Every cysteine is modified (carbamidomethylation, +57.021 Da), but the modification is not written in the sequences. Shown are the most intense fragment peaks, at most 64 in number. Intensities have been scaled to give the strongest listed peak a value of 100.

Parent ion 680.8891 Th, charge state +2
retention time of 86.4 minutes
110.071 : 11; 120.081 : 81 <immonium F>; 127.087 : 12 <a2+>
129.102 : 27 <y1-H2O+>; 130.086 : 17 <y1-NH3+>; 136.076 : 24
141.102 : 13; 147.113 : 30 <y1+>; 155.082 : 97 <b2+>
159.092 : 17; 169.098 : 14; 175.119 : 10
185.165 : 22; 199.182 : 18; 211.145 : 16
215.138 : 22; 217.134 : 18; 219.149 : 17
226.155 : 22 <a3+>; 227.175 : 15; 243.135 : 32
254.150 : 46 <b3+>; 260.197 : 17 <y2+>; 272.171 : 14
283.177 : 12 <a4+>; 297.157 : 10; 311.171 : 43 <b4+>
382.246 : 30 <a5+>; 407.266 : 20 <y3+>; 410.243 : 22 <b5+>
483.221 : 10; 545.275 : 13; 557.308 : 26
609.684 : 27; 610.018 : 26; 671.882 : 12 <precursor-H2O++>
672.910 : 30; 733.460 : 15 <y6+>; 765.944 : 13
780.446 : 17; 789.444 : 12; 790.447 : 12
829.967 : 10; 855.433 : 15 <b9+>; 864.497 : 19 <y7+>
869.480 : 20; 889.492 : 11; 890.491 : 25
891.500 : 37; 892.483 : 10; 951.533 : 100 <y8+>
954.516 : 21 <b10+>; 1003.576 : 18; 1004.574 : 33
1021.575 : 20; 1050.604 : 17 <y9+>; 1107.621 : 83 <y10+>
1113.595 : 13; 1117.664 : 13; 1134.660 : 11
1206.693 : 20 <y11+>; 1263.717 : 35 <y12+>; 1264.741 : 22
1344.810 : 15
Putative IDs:
#1 PGVGVSMLNVFLK | 0.99
Modifications: none
Formula: C63H105N15O16S
Explained intensity: 53%
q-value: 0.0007
Protein match: Cytochrome c oxidase subunit 6A1, mitochondrial (Cox6a1, P43024)
Position in protein: 50-62
Organism: Mus musculus
Precursor neutral mass: 1359.764 Da
Order not shown by the fragments: L8-N9

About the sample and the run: The sample was obtained from Mus musculus. The study asks how loss of TNFα in muscle affects myoblast differentiation and which proteins in the TNFα pathway change. Primary myoblasts from floxed control and TNFα conditional knockout mice were differentiated for 2 days, and their nuclear and cytoplasmic proteins were profiled separately. Sample details: material: primary myoblasts; genotype: floxed control (Tnf flox); time: 2 days differentiation; extract: nuclear protein fraction. Digestion enzyme: trypsin. Instrument: Orbitrap Exploris 480; fragmentation: HCD.